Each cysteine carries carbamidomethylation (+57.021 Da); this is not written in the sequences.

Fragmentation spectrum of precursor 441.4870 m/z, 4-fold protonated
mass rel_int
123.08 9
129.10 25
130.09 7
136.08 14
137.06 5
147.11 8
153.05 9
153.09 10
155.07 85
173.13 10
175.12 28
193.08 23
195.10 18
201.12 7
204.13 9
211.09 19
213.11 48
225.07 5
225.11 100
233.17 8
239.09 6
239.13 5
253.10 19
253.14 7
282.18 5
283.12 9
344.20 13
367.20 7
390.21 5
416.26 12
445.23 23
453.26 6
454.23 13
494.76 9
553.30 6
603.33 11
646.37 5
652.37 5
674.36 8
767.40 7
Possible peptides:
#1 FIRGEATVSDRDLQR [99%]
PTMs: none; Precursor mass error: +3.8 ppm; Share of listed intensity explained: 18%; Cleavages seen: 7 of 14; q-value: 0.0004; From protein: Putative 2-deoxycytidine 5-triphosphate deaminase (NITMOv2_4080, A0A0K2GHY9); Species: Nitrospira moscoviensis; Observed mass: 1761.919 Da
Peak assignments: {"y1": 175.12, "y3": 416.26, "y5^2": 344.20, "y7^2": 445.23, "y8^2": 494.76, "b5": 603.33, "b6": 674.36, "a2": 233.17, "a6": 646.37}

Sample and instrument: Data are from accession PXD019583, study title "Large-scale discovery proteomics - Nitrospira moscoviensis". The sample originates from Nitrospira moscoviensis. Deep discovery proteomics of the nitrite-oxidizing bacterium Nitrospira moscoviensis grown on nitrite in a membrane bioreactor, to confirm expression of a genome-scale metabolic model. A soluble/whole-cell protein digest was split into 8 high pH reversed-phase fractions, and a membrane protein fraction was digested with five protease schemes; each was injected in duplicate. Conditions of this sample: strain: M-1; genome: NZ_CP011801.1; material: cells; medium: NOB mineral salts medium with nitrite; setting: membrane bioreactor, steady state; extract: membrane protein fraction (DDM solubilised). The digesting enzyme was trypsin. The instrument used was Q Exactive.